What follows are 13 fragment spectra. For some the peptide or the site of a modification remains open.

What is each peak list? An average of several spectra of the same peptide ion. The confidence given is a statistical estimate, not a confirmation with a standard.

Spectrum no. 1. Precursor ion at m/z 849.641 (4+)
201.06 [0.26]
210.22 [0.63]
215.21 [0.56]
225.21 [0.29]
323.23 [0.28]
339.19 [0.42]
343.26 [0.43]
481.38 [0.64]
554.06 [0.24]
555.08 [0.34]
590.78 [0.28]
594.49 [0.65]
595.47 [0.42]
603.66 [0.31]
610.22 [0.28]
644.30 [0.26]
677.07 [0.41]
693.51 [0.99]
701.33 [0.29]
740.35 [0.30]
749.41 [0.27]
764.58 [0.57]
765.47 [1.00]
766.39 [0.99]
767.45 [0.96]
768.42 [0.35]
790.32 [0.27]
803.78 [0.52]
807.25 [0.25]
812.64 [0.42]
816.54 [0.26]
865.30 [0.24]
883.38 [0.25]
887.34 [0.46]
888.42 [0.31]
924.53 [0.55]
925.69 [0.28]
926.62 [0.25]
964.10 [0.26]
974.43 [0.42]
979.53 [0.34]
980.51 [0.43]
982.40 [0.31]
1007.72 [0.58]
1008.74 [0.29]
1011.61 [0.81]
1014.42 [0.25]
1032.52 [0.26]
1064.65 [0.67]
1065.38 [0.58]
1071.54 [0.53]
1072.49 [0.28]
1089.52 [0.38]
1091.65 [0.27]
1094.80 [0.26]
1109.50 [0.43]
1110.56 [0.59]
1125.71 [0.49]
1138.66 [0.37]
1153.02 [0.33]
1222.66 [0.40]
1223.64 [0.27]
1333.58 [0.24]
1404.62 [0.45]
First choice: SIGALSPEAHEALAEAMNSIGGNSNSGEGGEDPAR
Reliability: 60%
Matched peaks: {"b2+": 201.06, "y3+": 343.26, "y6+": 644.30, "y7+": 701.33, "y9+": 887.34, "y9+ isotope": 888.42, "y10+": 974.43}

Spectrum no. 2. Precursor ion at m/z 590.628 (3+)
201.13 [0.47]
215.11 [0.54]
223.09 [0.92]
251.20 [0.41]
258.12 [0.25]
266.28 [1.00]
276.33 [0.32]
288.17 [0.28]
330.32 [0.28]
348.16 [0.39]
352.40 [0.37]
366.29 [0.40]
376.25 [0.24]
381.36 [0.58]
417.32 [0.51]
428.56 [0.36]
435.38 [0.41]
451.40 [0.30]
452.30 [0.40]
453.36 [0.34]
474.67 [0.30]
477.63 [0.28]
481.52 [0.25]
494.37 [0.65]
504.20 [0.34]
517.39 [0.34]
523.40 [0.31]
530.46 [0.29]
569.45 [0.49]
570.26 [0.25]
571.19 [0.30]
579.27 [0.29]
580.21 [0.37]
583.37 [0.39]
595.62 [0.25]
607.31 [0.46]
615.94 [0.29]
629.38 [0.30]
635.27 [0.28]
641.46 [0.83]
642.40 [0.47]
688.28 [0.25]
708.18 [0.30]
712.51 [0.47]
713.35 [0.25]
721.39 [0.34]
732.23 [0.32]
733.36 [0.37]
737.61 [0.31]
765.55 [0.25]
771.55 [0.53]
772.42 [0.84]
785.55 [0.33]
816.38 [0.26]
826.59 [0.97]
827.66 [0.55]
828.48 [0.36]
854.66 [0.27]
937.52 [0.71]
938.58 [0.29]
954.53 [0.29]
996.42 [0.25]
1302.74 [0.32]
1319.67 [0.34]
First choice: TVSYDSYQNAFIDL(+6.02)K
Reliability: 99%
Monoisotopic mass: 1768.8615 Da
Matched peaks: {"b2+": 201.13, "y2+": 266.28, "b3+": 288.17, "y3+": 381.36, "b4+": 451.40, "y8++": 477.63, "y4+": 494.37, "b6-H2O+": 635.27, "y5+": 641.46, "y6+": 712.51, "y6+ isotope": 713.35, "y13++": 785.55, "b7+": 816.38, "y7+": 826.59, "y7+ isotope": 827.66, "y8+": 954.53, "y11+": 1319.67}

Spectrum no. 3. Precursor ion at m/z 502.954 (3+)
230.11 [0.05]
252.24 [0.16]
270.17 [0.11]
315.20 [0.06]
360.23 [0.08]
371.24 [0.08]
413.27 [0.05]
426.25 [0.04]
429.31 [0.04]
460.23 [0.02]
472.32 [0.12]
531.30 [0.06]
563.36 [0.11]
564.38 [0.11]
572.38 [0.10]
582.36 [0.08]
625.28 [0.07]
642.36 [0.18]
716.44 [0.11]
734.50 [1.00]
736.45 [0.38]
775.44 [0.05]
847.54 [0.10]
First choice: STLEQTIGNTPL(+6.02)VK
Reliability: 60%
Matched peaks: {"b4-H2O+": 413.27, "a5+": 531.30, "y5+": 563.36, "b6-H2O+": 642.36, "y7-H2O+": 716.44, "y7+": 734.50, "y8+": 847.54}

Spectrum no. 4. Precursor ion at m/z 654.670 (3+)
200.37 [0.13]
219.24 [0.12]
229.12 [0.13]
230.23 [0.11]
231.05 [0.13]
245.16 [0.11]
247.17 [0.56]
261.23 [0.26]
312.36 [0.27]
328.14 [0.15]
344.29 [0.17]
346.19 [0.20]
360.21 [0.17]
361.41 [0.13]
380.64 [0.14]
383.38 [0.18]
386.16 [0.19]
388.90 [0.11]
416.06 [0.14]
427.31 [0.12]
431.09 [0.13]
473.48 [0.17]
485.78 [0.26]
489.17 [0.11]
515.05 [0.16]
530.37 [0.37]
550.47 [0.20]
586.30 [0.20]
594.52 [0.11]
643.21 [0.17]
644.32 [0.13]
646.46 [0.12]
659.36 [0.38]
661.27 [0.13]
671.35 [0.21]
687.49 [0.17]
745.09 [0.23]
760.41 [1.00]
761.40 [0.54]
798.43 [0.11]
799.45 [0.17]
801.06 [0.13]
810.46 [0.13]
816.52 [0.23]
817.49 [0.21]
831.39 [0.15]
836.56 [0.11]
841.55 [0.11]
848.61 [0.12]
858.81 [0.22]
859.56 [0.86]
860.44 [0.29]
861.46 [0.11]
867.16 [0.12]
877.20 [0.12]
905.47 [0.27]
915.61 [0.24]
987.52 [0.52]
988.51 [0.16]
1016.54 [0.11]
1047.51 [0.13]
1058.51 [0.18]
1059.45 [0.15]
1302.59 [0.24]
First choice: TQRPSTC(+57.02)N(+0.98)TVETLLVNK
Reliability: 99%
Monoisotopic mass: 1960.9888 Da
Matched peaks: {"y2+": 261.23, "y6++": 344.29, "y3+": 360.21, "b3+": 386.16, "y4+ or b8++": 473.48, "y5+": 586.30, "y11++": 646.46, "b6+": 671.35, "y6+": 687.49, "y7-H2O+": 798.43, "y7-NH3+": 799.45, "y7+": 816.52, "b7+": 831.39, "y15++": 867.16, "y8+": 915.61, "y9+": 1016.54, "b9+": 1047.51}

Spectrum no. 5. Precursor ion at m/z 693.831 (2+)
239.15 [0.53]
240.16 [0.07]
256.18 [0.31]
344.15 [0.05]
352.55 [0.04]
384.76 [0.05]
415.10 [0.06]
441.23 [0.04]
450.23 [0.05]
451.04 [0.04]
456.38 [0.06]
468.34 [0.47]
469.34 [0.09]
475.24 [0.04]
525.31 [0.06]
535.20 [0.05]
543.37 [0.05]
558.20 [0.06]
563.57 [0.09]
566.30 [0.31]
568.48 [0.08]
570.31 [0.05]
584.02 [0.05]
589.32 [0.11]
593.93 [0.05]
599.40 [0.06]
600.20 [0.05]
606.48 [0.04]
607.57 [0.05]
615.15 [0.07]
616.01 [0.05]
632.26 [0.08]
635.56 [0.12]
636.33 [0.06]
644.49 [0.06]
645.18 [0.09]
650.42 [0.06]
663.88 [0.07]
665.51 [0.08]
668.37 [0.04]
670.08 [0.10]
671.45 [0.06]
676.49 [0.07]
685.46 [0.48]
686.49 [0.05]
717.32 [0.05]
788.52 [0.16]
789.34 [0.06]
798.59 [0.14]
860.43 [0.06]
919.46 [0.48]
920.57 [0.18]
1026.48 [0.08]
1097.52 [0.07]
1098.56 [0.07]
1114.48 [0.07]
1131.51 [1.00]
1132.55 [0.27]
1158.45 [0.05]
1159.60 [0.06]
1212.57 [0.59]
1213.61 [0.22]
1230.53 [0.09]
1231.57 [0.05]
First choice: VRPDMAQNNADR
Reliability: 99%
Monoisotopic mass: 1385.6470 Da
Matched peaks: {"b2-NH3+": 239.15, "b2+": 256.18, "y3-NH3+": 344.15, "b4-H2O+": 450.23, "b4+": 468.34, "b4+ isotope": 469.34, "y4+": 475.24, "y10++": 566.30, "y5+": 589.32, "b5+": 599.40, "y11-H2O++": 635.56, "y11++": 644.49, "y6+": 717.32, "y7+": 788.52, "y7+ isotope": 789.34, "b7+": 798.59, "y8+": 919.46, "y8+ isotope": 920.57, "b9+": 1026.48, "b10+": 1097.52, "y10-NH3+": 1114.48, "y10+": 1131.51, "y10+ isotope": 1132.55, "b11+": 1212.57, "b11+ isotope": 1213.61}

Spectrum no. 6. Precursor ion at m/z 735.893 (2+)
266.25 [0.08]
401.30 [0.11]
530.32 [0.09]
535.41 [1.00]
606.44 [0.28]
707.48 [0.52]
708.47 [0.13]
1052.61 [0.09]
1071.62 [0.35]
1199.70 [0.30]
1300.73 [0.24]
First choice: VATEFSETAPATL(+6.02)K
Reliability: 99%
Monoisotopic mass: 1469.7709 Da
Matched peaks: {"y2+": 266.25, "b4+": 401.30, "b5-H2O+": 530.32, "y5+": 535.41, "y6+": 606.44, "y7+": 707.48, "y7+ isotope": 708.47, "y10-H2O+": 1052.61, "y11+": 1199.70, "y12+": 1300.73}

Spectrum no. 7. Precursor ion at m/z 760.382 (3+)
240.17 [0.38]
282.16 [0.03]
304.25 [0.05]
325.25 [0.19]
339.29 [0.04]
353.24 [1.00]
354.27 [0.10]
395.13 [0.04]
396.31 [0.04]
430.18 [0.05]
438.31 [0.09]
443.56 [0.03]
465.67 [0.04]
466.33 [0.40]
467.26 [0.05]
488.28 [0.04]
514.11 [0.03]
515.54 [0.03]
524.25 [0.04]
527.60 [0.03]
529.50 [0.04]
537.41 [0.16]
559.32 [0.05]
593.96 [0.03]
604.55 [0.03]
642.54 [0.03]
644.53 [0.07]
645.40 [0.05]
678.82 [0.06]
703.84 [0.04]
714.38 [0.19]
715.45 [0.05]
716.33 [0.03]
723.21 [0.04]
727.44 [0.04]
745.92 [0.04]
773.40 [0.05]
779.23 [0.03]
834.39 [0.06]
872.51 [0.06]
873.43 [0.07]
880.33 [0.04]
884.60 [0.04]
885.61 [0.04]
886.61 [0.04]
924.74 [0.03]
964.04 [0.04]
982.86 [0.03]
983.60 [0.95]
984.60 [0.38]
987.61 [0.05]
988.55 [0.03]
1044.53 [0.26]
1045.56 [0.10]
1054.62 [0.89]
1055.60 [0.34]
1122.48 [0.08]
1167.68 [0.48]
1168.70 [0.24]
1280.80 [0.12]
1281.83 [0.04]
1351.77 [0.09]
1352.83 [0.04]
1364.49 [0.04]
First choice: YPQVAFQSSGGIGDIDDVAALR
Reliability: 90%
Monoisotopic mass: 2278.1230 Da
Matched peaks: {"y4+": 430.18, "b4+": 488.28, "b5+": 559.32, "y15-H2O++": 714.38, "b7+": 834.39, "y8+": 872.51, "y10+": 1044.53, "y10+ isotope": 1045.56, "b11+": 1122.48}

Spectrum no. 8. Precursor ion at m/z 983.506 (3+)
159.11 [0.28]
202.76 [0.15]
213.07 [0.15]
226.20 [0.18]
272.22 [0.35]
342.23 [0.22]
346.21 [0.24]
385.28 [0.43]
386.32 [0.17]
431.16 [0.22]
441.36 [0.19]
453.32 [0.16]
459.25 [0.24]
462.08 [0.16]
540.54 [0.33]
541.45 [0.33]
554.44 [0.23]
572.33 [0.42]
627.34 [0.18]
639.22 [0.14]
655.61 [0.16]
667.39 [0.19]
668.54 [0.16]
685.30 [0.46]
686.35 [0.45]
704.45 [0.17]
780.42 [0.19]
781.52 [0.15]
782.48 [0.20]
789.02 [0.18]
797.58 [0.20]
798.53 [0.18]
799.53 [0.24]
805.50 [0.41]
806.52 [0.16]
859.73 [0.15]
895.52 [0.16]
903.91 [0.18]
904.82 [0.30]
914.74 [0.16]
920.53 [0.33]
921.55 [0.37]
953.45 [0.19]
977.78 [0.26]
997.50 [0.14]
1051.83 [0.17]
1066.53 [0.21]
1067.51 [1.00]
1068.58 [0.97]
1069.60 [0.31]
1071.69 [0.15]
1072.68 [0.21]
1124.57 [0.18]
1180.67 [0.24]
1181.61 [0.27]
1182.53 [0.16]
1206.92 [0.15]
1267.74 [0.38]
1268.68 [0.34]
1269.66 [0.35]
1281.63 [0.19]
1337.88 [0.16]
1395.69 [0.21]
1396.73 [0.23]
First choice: TEDILLLQTN(+0.98)PQWQSIFDTYGVLPR
Reliability: 99%
Monoisotopic mass: 2947.4967 Da
Matched peaks: {"W immonium": 159.11, "b2-H2O+": 213.07, "y2+": 272.22, "b3+": 346.21, "y3+": 385.28, "b4+": 459.25, "b5+": 572.33, "b6-H2O+": 667.39, "b6+": 685.30, "y6+": 704.45, "b7-H2O+": 780.42, "y13-H2O++": 782.48, "y7+": 805.50, "y7+ isotope": 806.52, "y15++": 903.91, "y8+": 920.53, "prec-H2O+++": 977.78, "y9+": 1067.51, "b18++": 1072.68, "y10+": 1180.67, "y11+": 1267.74, "y11+ isotope": 1268.68, "y12+": 1395.69}

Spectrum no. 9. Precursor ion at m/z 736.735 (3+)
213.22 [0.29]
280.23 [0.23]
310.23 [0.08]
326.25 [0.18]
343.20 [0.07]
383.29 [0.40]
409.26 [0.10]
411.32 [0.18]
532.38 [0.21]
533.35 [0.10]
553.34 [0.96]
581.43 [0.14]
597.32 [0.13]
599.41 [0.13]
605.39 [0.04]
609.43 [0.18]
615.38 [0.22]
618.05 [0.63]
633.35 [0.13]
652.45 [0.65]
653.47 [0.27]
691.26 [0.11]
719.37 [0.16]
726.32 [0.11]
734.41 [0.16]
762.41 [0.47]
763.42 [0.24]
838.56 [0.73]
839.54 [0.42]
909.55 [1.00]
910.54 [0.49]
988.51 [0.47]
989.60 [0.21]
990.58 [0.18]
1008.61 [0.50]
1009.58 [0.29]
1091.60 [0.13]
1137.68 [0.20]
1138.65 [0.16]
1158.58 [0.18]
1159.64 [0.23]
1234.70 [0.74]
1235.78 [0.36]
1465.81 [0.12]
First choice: VIPSIAYTEPEVAWVGL(+6.02)TEK
Reliability: 99%
Monoisotopic mass: 2207.1821 Da
Matched peaks: {"b2+": 213.22, "b3+": 310.23, "y5+": 553.34, "b6+": 581.43, "y11++": 618.05, "y6+": 652.45, "y6+ isotope": 653.47, "y7+": 838.56, "y7+ isotope": 839.54, "y8+": 909.55, "y8+ isotope": 910.54, "y9+": 1008.61, "y9+ isotope": 1009.58, "y10+": 1137.68, "y10+ isotope": 1138.65, "y11+": 1234.70, "y11+ isotope": 1235.78}

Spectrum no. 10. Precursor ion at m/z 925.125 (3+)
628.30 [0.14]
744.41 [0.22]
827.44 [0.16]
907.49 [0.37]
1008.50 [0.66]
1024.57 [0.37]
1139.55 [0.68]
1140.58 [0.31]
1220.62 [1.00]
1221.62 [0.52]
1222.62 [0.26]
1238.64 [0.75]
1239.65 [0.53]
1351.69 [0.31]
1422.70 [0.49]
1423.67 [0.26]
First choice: YPLADYALTPDMAIVDANL(+6.02)VMDMPK
Reliability: 90%
Monoisotopic mass: 2772.3520 Da
Matched peaks: {"b8+": 907.49, "b9+": 1008.50, "y9+": 1024.57, "y10+": 1139.55, "y10+ isotope": 1140.58, "b11+": 1220.62, "b11+ isotope": 1221.62, "y11+": 1238.64, "y11+ isotope": 1239.65, "y12+ or b12+": 1351.69, "b13+ or y13+": 1422.70}

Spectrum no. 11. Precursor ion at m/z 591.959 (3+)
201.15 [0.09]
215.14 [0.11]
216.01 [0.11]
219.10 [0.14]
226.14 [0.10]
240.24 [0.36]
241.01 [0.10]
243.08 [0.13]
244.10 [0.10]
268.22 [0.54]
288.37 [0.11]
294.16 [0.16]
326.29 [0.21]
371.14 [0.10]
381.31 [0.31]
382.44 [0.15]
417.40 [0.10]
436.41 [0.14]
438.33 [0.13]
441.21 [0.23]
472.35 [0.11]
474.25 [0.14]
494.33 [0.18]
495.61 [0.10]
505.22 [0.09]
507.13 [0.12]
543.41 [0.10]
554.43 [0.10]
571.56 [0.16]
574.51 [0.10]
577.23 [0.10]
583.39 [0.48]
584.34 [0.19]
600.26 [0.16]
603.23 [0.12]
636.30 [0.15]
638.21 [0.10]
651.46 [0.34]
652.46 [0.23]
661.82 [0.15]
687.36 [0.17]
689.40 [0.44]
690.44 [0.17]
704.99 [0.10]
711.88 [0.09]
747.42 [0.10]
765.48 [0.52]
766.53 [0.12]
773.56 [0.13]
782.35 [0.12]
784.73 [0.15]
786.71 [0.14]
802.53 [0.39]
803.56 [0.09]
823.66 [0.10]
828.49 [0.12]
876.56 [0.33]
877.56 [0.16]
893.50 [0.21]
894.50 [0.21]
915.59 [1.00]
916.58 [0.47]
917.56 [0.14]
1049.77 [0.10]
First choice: SMNTGYAGVQNPLFFK
Reliability: 99%
Monoisotopic mass: 1772.8556 Da
Matched peaks: {"b2+": 219.10, "y2+": 294.16, "y5++": 326.29, "y3+": 441.21, "b10++": 505.22, "y4+": 554.43, "b6-H2O+": 636.30, "y5+": 651.46, "y6-H2O+": 747.42, "y6+": 765.48, "y6+ isotope": 766.53, "b8+": 782.35, "y7+": 893.50}

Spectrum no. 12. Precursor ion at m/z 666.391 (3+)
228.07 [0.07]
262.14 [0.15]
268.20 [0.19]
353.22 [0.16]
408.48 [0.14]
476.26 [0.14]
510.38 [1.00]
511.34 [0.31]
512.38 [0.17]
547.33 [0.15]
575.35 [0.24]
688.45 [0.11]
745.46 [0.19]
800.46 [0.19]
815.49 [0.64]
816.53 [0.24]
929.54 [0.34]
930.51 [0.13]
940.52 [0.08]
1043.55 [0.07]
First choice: TLFNVLGPLINPAHPPLAL
Reliability: 90%
Monoisotopic mass: 1996.1510 Da
Matched peaks: {"y8++": 408.48, "b4+": 476.26, "y5+": 510.38, "y5+ isotope": 511.34, "a5+": 547.33, "b5+": 575.35, "b6+": 688.45, "b7+": 745.46, "y8+": 815.49, "y8+ isotope": 816.53, "y9+": 929.54, "y9+ isotope": 930.51}

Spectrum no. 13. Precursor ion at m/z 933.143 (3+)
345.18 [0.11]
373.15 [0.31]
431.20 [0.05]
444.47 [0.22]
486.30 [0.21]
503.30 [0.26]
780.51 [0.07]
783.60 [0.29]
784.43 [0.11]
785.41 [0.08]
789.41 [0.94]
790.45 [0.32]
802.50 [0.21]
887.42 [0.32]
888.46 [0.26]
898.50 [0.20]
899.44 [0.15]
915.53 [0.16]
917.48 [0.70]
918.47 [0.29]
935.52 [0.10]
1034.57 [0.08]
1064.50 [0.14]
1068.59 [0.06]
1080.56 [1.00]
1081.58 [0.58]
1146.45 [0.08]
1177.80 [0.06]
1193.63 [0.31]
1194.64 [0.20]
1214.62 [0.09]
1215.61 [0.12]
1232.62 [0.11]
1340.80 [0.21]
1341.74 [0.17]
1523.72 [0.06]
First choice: STQPFQLLETSPQFIYQAQSGLTGR
Reliability: 90%
Monoisotopic mass: 2796.4083 Da
Matched peaks: {"b6++": 345.18, "y5-NH3+": 486.30, "y5+": 503.30, "y14++": 783.60, "y8+": 789.41, "y8+ isotope": 790.45, "b7+": 802.50, "b8-NH3+": 898.50, "b8+": 915.53, "y9+": 917.48, "y9+ isotope": 918.47, "y10+": 1080.56, "y10+ isotope": 1081.58, "y11+": 1193.63, "y11+ isotope": 1194.64, "b11-H2O+": 1214.62, "b11-NH3+": 1215.61, "b11+": 1232.62, "y12+": 1340.80, "y12+ isotope": 1341.74}

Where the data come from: In terms of species, the sample is from Escherichia coli. These are HCD spectra. MS2 resolution: low (0.5 m/z tolerance).